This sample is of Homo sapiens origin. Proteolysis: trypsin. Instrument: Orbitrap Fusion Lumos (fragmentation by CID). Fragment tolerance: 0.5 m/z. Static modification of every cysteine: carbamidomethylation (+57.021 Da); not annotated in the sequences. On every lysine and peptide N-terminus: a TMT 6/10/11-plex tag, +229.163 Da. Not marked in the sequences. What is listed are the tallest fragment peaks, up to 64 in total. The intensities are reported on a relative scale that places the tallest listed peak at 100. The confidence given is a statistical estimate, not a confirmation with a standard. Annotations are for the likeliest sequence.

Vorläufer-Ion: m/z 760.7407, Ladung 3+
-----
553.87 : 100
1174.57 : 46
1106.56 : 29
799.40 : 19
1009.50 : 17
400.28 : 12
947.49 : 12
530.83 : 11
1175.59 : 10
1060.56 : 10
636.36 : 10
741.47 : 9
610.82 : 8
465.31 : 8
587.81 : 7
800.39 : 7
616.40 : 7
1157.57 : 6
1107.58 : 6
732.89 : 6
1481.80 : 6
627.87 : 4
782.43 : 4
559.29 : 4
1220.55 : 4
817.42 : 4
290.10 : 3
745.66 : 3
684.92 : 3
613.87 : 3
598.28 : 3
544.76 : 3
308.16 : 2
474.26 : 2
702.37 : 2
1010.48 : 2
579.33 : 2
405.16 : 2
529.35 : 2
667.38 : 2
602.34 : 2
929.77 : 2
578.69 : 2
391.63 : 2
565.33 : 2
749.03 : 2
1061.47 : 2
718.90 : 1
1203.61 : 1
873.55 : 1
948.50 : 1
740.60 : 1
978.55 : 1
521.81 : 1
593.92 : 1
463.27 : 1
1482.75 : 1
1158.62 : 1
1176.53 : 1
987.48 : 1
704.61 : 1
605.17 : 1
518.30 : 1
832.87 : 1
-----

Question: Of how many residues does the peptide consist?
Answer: 19 residues long.

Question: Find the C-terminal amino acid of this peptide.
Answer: The residue is arginine (R).

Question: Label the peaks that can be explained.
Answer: 290.10: y_2, 400.28: y_7++, 405.16: y_3, 474.26: b_7++, 529.35: b_3, 530.83: b_8++, 544.76: y_10-H2O++, 553.87: y_10++, 587.81: b_9++, 598.28: b_4-H2O, 610.82: y_11++, 616.40: b_4, 636.36: b_10++, 684.92: b_11++, 702.37: y_6, 799.40: y_7, 947.49: b_7, 948.50: b_7 isotope, 1009.50: y_9, 1010.48: y_9 isotope, 1060.56: b_8, 1061.47: b_8 isotope, 1106.56: y_10, 1107.58: y_10 isotope, 1157.57: b_9-NH3, 1158.62: b_9-NH3 isotope, 1174.57: b_9, 1175.59: b_9 isotope, 1220.55: y_11, 1481.80: b_12, 1482.75: b_12 isotope

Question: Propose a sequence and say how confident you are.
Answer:
#1 GELSPSFLNPPLPPSIDDR | 99%